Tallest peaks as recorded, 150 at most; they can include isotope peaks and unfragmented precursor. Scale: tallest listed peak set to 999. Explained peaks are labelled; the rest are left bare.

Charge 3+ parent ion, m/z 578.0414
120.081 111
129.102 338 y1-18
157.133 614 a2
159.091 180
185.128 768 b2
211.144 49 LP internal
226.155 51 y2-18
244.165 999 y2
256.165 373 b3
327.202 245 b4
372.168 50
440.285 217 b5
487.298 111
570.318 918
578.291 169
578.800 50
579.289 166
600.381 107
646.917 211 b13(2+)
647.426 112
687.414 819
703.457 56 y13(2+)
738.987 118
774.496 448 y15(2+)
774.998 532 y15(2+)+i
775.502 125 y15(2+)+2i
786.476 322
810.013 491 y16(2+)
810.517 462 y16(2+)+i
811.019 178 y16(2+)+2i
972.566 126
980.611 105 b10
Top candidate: IAAAIALKDLAKLPVPK
Estimated confidence: very high, 99%
Other possibilities: none in contention
Modifications: none
Chemical formula: C82H146N20O20
Monoisotopic mass: 1731.1022 Da
Precursor error: +0.1 ppm
Intensity explained: 65%
Protein: NADP-dependent malic enzyme (maeB, Q88CU5)

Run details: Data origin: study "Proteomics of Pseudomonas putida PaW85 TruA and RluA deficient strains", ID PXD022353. Biological source: Pseudomonas putida KT2440. Recorded for this sample: strain: PaW85 (KT2440 isogenic); material: whole cells; genotype: truA deletion; medium: M9 glucose + casamino acids; time: mid-log phase. Proteins were cut into peptides with trypsin. Which instrument? LTQ Orbitrap XL.